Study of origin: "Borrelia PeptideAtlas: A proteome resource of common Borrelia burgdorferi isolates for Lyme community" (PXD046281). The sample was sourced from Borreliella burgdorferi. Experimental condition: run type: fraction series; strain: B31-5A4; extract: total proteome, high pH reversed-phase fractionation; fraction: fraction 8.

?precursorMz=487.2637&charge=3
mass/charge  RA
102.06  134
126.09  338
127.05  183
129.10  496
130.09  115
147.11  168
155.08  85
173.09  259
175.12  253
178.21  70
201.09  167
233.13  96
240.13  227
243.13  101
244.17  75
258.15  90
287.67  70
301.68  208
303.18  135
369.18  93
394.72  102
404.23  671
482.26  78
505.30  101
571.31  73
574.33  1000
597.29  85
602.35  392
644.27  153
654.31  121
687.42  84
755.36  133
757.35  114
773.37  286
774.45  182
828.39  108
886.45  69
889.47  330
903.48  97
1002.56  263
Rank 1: unknown